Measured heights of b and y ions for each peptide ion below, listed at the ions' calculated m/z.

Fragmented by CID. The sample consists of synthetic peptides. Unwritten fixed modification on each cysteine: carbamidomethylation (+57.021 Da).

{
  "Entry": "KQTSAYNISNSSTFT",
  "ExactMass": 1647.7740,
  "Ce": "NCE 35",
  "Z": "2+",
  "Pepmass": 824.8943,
  "mz": [257.161,267.134,358.208,368.182,397.196,445.241,455.214,497.254,516.278,542.246,554.275,597.791,641.307,656.289,679.341,691.831,743.321,765.365,793.384,856.405,906.468,970.448,993.500,1107.543,1133.511,1194.575,1204.548,1281.607,1291.580,1382.655,1392.628,1520.686,1529.723],
  "rel": [8,49,27,17,3,24,22,3,92,38,12,36,11,80,274,79,588,575,202,104,999,168,159,162,111,134,33,130,33,208,30,1,2],
  "ann": ["b2","y2","b3","y3","b7^2","b4","y4","b9^2","b5","y5","b10^2","b11^2","b12^2","y6","b6","b13^2","y7","b14^2","b7","y8","b8","y9","b9","b10","y10","b11","y11","b12","y12","b13","y13","y14","b14"]
}

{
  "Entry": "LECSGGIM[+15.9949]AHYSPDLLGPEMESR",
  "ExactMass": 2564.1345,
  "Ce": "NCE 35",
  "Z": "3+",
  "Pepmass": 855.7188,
  "mz": [243.134,262.151,326.142,374.668,391.194,403.165,403.179,459.721,490.197,516.263,522.234,536.731,547.218,573.777,604.240,618.263,622.303,651.277,661.779,665.819,710.305,717.324,747.351,748.329,767.819,805.351,815.880,824.361,864.359,880.903,909.413,918.435,924.916,935.396,981.458,1009.969,1022.461,1031.519,1038.480,1072.455,1081.996,1087.981,1146.546,1196.019,1226.532,1235.518,1243.599,1322.550,1330.631,1419.603,1493.694,1534.630,1630.753,1647.714,1760.798,1817.820],
  "rel": [15,16,23,30,15,86,86,15,16,16,42,15,15,5,15,16,187,15,83,21,34,33,37,397,137,999,207,389,7,410,264,250,192,18,41,165,27,90,361,32,602,25,16,21,43,18,160,80,37,4,19,11,6,11,10,2],
  "ann": ["b2","y2","y5^2","y6^2","y3","b3","y7^2","y8^2","b4","y9^2","y4","b10^2","b5","y10^2","b6","b11^2","y11^2","y5","b12^2","y12^2","b13^2","b7","y13^2","y6","b14^2","y7","y14^2","b15^2","b8","b16^2","b17^2","y8","y16^2","b9","y17^2","y18^2","b19^2","y9","y19^2","b10","y20^2","b20^2","y10","b22^2","y22^2","b11","y11","b12","y12","b13","y13","b14","y14","b15","b16","b17"]
}

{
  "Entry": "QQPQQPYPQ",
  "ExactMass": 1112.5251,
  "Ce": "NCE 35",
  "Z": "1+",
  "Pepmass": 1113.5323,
  "mz": [354.177,407.193,482.236,504.245,610.294,632.304,707.347,760.362,857.415,870.410,967.463,985.474],
  "rel": [184,12,22,277,131,64,10,6,999,288,28,10],
  "ann": ["b3","y3","b4","y4","b5","y5","b6","y6","y7","b7","b8","y8"]
}

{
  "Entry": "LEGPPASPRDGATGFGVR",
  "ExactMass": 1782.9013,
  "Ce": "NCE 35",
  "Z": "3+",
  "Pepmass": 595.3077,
  "mz": [175.119,243.134,268.153,274.187,300.155,318.677,331.209,354.195,382.706,397.208,440.220,478.277,494.261,510.759,518.270,535.299,539.270,565.298,566.797,574.788,610.313,625.312,636.346,645.831,652.330,653.823,694.357,707.383,727.357,742.884,749.383,755.868,764.405,771.395,835.916,879.432,905.484,1035.533,1132.586,1148.569],
  "rel": [1,57,1,1,7,2,2,1,1,4,1,4,2,2,2,11,2,9,38,9,41,5,8,17,5,4,142,3,2,60,1,2,6,999,67,1,1,1,1,1],
  "ann": ["y1","b2","y5^2","y2","b3","y6^2","y3","y7^2","y8^2","b4","y9^2","y4","b5","b10^2","y10^2","y5","b11^2","b6","y11^2","b12^2","y12^2","b13^2","y6","y13^2","b7","b14^2","y14^2","y7","b15^2","y15^2","b8","b16^2","y8","y16^2","y17^2","y9","b9","y10","y11","b12"]
}

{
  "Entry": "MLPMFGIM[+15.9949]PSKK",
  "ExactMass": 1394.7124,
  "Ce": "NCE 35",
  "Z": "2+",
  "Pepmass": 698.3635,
  "mz": [245.132,275.208,342.185,360.210,362.240,459.293,462.255,473.225,527.775,576.301,606.328,620.294,625.311,632.843,677.315,719.412,776.433,790.399,923.502,937.434,1034.487,1054.542,1121.519,1151.595,1249.614,1264.679],
  "rel": [12,2,6,2,4,40,16,5,9,999,23,18,5,27,12,11,69,12,66,26,1,15,4,81,9,2],
  "ann": ["b2","y2","b3","y6^2","y3","y4","y8^2","b4","y9^2","y10^2","y5","b5","b11^2","y11^2","b6","y6","y7","b7","y8","b8","b9","y9","b10","y10","b11","y11"]
}

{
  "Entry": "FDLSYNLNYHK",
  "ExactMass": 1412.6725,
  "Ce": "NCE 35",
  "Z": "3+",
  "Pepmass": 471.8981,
  "mz": [147.113,224.121,263.103,281.143,284.172,337.685,376.187,394.706,447.235,463.219,476.238,519.754,561.278,576.296,633.809,634.291,674.362,740.325,788.405,853.409,951.468,967.452,1038.500,1130.515],
  "rel": [10,2,267,4,9,15,39,21,22,76,76,347,45,999,573,573,25,14,19,1,7,1,6,1],
  "ann": ["y1","y3^2","b2","y4^2","y2","y5^2","b3","y6^2","y3","b4","y7^2","y8^2","y4","y9^2","y10^2","b10^2","y5","b6","y6","b7","y7","b8","y8","b9"]
}

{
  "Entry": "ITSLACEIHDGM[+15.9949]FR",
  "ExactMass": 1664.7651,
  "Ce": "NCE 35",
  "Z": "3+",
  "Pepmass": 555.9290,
  "mz": [175.119,215.139,235.115,302.171,322.187,389.669,415.255,446.211,469.223,486.292,510.732,513.258,526.244,590.747,599.282,626.266,641.271,646.323,672.800,682.808,726.324,746.334,775.365,776.848,778.330,888.450,891.414,1020.457,1180.487],
  "rel": [1,66,4,5,1,14,8,28,4,10,8,4,12,78,2,167,7,2,4,77,999,3,5,199,63,1,1,1,1],
  "ann": ["y1","b2","y3^2","b3","y2","y6^2","b4","y7^2","y3","b5","y8^2","b9^2","y4","y9^2","b11^2","y10^2","y5","b6","b12^2","y11^2","y12^2","b13^2","b7","y13^2","y6","b8","y7","y8","y9"]
}

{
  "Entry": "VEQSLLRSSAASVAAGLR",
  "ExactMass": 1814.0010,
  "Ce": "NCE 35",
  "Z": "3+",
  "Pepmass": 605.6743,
  "mz": [173.116,175.119,208.634,229.118,244.153,288.203,337.203,345.224,357.177,408.240,416.262,444.209,451.756,457.259,487.299,495.272,500.775,536.293,557.293,571.812,573.323,586.367,615.328,629.865,664.862,670.377,673.399,686.407,700.381,729.923,735.899,744.436,764.410,793.952,815.473,820.952,826.478,858.474,902.505,913.510,989.537,1000.542,1071.579,1142.616,1145.639,1229.648,1328.717,1371.807,1470.791],
  "rel": [31,20,2,66,46,87,28,406,92,60,468,65,61,91,933,14,174,302,160,566,272,796,102,171,625,156,326,263,611,157,999,216,284,610,403,174,76,146,22,46,35,69,23,20,5,11,4,5,2],
  "ann": ["y3^2","y1","y4^2","b2","y5^2","y2","y7^2","y3","b3","y9^2","y4","b4","y10^2","b8^2","y5","y11^2","b9^2","b10^2","b5","b11^2","y12^2","y6","b12^2","y13^2","b13^2","b6","y7","y14^2","b14^2","y15^2","b15^2","y8","b16^2","y16^2","y9","b17^2","b7","y17^2","y10","b8","y11","b9","b10","b11","y12","b12","b13","y14","b15"]
}

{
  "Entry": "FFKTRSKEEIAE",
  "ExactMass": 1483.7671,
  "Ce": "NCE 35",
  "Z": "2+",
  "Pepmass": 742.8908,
  "mz": [219.098,295.144,332.182,384.214,403.201,423.239,448.261,461.224,481.251,512.782,524.287,577.304,590.267,595.822,633.846,669.357,669.364,680.388,718.362,767.420,805.394,895.515,961.495,1024.557,1062.543,1153.600,1190.638,1266.684,1337.706,1337.721],
  "rel": [8,17,8,6,3,28,7,15,8,17,24,133,24,229,905,999,999,59,29,19,24,96,23,92,75,79,44,18,4,4],
  "ann": ["y2","b2","y3","b6^2","y7^2","b3","b7^2","y4","y8^2","b8^2","b4","b9^2","y5","y10^2","b10^2","y11^2","b11^2","b5","y6","b6","y7","b7","y8","b8","y9","b9","y10","b10","y11","b11"]
}

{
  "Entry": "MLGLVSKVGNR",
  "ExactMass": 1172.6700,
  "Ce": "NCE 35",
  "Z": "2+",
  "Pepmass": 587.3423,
  "mz": [175.119,245.132,287.177,289.162,302.153,330.693,346.183,380.227,414.754,415.237,436.769,443.265,445.252,465.280,500.286,514.306,521.822,573.347,601.338,660.379,729.433,759.447,828.501,872.531,885.523,929.553,999.566,1042.637],
  "rel": [14,127,4,18,315,23,198,42,6,155,78,8,320,770,3,116,286,200,27,999,57,778,129,52,17,438,35,36],
  "ann": ["y1","b2","y5^2","y2","b3","y6^2","y3","y7^2","b8^2","b4","y8^2","b9^2","y4","y9^2","b10^2","b5","y10^2","y5","b6","y6","b7","y7","b8","y8","b9","y9","b10","y10"]
}